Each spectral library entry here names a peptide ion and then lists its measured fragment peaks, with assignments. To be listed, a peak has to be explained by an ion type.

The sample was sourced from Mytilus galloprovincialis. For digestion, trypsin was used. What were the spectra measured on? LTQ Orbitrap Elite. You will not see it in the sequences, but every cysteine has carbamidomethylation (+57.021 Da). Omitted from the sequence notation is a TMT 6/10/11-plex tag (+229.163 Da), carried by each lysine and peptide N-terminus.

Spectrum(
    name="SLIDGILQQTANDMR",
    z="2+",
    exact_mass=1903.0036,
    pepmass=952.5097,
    data=[(112.087, 3, "immonium R-NH3"), (158.092, 4, "y1-NH3"), (175.118, 15, "y1"), (230.170, 30, "tag ion"), (242.149, 3, "LQ internal"), (289.207, 10, "a1"), (306.159, 65, "y2"), (317.202, 27, "b1"), (402.291, 10, "a2"), (404.158, 3, "y3-NH3"), (430.286, 17, "b2"), (515.374, 8, "a3"), (518.201, 5, "y4-NH3"), (543.368, 12, "b3"), (606.262, 4, "y5"), (658.397, 31, "b4"), (707.312, 7, "y6"), (715.418, 31, "b5"), (800.507, 17, "a6"), (828.503, 40, "b6"), (835.370, 6, "y7"), (941.587, 23, "b7"), (963.430, 5, "y8"), (1069.638, 11, "b8"), (1076.509, 6, "y9"), (1197.697, 3, "b9"), (1246.619, 100, "y11"), (1344.607, 7, "y12-NH3"), (1361.644, 26, "y12"), (1474.733, 29, "y13")]
)
Probability correct: 99%

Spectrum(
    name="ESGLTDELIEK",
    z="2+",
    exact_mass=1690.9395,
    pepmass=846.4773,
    data=[(230.171, 100, "tag ion"), (331.218, 26, "a1"), (359.214, 28, "b1"), (376.277, 27, "y1"), (418.250, 7, "a2"), (446.245, 13, "b2"), (503.267, 25, "b3"), (505.320, 27, "y2"), (588.358, 19, "a4"), (616.352, 21, "b4"), (618.403, 25, "y3"), (717.401, 15, "b5"), (731.488, 19, "y4"), (832.427, 76, "b6"), (860.532, 23, "y5"), (933.470, 18, "a7"), (961.468, 87, "b7"), (1046.553, 13, "a8"), (1074.556, 62, "b8"), (1076.605, 22, "y7"), (1187.635, 32, "b9"), (1316.676, 15, "b10"), (1333.734, 18, "y10")]
)
Probability correct: 99%

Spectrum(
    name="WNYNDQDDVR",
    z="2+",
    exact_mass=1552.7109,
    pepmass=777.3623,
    data=[(136.076, 12, "immonium Y"), (158.092, 9, "y1-NH3"), (175.119, 52, "y1"), (230.170, 68, "tag ion"), (257.161, 10, "y2-NH3"), (274.188, 100, "y2"), (388.252, 7, "a1"), (389.215, 16, "y3"), (416.249, 13, "b1"), (502.301, 4, "a2"), (530.292, 22, "b2"), (632.299, 31, "y5"), (665.360, 10, "a3"), (693.356, 16, "b3"), (844.342, 7, "y7-NH3"), (905.399, 7, "b5-NH3"), (922.427, 20, "b5"), (1121.443, 9, "y9-NH3"), (1138.472, 12, "y9"), (1263.511, 9, "b8-NH3"), (1280.535, 14, "b8")]
)
Probability correct: 99%